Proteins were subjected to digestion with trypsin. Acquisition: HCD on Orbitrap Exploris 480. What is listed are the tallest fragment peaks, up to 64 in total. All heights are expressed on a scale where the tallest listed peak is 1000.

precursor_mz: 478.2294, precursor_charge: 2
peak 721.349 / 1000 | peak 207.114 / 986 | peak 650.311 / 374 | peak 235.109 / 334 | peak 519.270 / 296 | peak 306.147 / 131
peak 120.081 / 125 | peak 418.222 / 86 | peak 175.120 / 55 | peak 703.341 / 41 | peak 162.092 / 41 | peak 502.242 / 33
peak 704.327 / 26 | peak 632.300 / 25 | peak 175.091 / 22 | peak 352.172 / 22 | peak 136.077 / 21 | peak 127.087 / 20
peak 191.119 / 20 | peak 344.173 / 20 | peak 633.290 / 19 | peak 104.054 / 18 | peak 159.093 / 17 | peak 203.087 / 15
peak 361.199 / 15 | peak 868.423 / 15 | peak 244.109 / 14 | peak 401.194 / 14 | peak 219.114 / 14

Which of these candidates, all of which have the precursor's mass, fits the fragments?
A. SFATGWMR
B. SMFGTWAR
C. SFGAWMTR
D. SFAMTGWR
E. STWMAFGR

D fits best. Matched b and y ions per candidate: 6 for A, 2 for B, 4 for C, 9 for D and 2 for E.

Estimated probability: 98%
Peak labels: immonium M 104.054; immonium F 120.081; immonium W 159.093; AM-CO internal 175.091; y1 175.120; FA-CO internal 191.119; AM internal 203.087; a2 207.114; FA internal 219.114; b2 235.109; GW internal 244.109; b3 306.147; y2-NH3 344.173; y6-H2O^2+ 352.172; y2 361.199; y3-NH3 401.194; y3 418.222; y4-NH3 502.242; y4 519.270; y5-H2O 632.300; y5-NH3 633.290; y5 650.311; y6-H2O 703.341; y6-NH3 704.327; y6 721.349; y7 868.423